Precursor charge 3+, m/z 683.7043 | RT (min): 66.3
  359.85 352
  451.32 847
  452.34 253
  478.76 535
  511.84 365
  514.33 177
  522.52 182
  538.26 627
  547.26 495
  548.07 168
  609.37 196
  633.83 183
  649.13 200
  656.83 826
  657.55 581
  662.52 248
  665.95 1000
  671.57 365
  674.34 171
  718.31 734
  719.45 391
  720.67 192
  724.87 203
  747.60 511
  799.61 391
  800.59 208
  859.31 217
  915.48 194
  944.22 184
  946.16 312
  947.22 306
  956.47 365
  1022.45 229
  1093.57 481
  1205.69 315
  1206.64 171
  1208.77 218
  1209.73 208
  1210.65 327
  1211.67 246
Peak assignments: 451.32 (y(1) +K(+304.21)), 538.26 (y(2) +S), 609.37 (y(3) +A), 859.31 (y(5) +YS), 956.47 (y(6) +P), 478.76 (y(6)^2), 514.33 (y(7)^2 +A), 1022.45 (b(6)), 511.84 (b(6)^2), 1093.57 (b(7) +A), 547.26 (b(7)^2), 799.61 (b(12)^2), 452.34 (y(1) M+1)
Putative peptide: (+304.21)-MTQPM(+15.99)IAPYSASK(+304.21) [0.60]; (+304.21)-M(+15.99)TQPMIAPYSASK(+304.21) [0.40]
Same sequence; the site is what is uncertain.
Neutral mass: 2048.091 Da

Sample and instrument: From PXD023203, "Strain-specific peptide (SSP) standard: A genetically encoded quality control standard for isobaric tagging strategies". Material from Mus musculus was analysed. Conditions of this sample: material: liver; mixed channels: liver from 8 mouse strains (129S1/SvImJ, A/J, C57BL/6J, CAST/EiJ, NOD/ShiLtJ, NZO/HlLtJ, PWK/PhJ, WSB/EiJ). Protease: trypsin. Measured on Orbitrap Eclipse (CID). The fragment scans are low resolution (about ±0.5 m/z).